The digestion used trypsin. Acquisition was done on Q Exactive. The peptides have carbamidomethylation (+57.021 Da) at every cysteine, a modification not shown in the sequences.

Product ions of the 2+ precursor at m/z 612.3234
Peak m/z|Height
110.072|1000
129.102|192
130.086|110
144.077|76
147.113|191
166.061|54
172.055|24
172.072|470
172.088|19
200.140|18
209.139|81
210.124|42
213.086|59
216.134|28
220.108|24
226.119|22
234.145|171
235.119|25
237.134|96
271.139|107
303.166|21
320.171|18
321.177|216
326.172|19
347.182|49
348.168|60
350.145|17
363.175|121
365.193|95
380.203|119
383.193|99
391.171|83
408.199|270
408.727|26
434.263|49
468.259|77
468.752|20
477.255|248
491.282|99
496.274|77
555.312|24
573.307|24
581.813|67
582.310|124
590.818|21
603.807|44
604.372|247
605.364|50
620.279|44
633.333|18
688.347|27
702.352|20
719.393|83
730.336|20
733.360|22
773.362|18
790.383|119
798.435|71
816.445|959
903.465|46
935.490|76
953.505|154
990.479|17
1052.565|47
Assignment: [+43.0058]-QVHPDIGISSK, 90%
PTMs: carbamylation on the N-terminus; Error: +1.3 ppm; Explained intensity: 85%; Cleavages seen: 10 of 10; Neutral mass: 1222.632 Da; Residues whose order the peaks leave open: none
Peak assignments: imm. H at 110.07; y(1)-H2O at 129.10; y(1)-NH3 at 130.09; a(1) at 144.08; y(1) at 147.11; b(1) at 172.07; internal VH-CO at 209.14; internal PD at 213.09; y(2)-H2O at 216.13; y(2) at 234.15; internal HP at 235.12; internal VH at 237.13; b(2) at 271.14; y(3)-H2O at 303.17; y(3) at 321.18; internal PDI at 326.17; internal HPD at 350.15; a(3) at 380.20; internal PDIG at 383.19; b(3)-NH3 at 391.17; b(3) at 408.20; y(8)^2 at 408.73; y(4) at 434.26; y(9)^2 at 477.26; y(5) at 491.28; internal PDIGI at 496.27; parent-NH3^2 at 603.81; y(6) at 604.37; b(5) at 620.28; y(7) at 719.39; b(6) at 733.36; b(7)-NH3 at 773.36; b(7) at 790.38; y(8)-H2O at 798.44; y(8) at 816.45; b(8) at 903.47; y(9)-H2O at 935.49; y(9) at 953.51; y(10) at 1052.57